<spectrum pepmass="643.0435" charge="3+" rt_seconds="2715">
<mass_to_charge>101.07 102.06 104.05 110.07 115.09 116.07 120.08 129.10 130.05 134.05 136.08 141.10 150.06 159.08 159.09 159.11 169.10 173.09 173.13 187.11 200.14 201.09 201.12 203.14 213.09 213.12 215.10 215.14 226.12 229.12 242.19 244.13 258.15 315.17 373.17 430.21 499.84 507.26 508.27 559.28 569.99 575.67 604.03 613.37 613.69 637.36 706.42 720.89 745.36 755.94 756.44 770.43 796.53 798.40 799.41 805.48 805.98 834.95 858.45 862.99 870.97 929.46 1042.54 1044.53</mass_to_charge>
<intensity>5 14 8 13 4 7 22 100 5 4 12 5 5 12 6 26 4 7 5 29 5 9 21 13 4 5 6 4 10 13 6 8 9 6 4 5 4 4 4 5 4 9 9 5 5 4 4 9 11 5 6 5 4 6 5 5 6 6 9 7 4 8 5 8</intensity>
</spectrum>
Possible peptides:
1. KADKEIEDLKIKVVDLA (highly likely, 90%)
Formula: C86H151N21O28 | Theoretical neutral mass: 1926.1037 Da | Error: +2.6 ppm | Intensity explained: 15% | Backbone bonds with an ion: 8 of 16 | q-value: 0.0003 | Source protein: Troponin I (B9VJM2) | Observed mass: 1926.109 Da | Residues the ladder does not order: K1-A2, K4-D8, K10-K12, L16-A17
Fragment ions: 102.06 immonium E, 203.14 y2, 929.46 b8, 862.99 b15++, 805.98 b14++ 13C, 756.44 b13++ 13C, 315.17 b3, 805.48 b14++, 1042.54 b9, 755.94 b13++, 200.14 b2, 637.36 precursor-NH3+++, 706.42 b12++, 499.84 y9++

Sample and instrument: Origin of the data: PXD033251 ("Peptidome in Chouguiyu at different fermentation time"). Sample organism: Siniperca chuatsi. Sample conditions: material: fermented fish (Chouguiyu); treatment: spontaneous fermentation; time: 8 days fermentation; extract: peptide extract (0.01 M HCl, ethanol deproteinised). Proteolytic digestion was not part of the sample preparation. Run on Q Exactive HF, fragmented with HCD.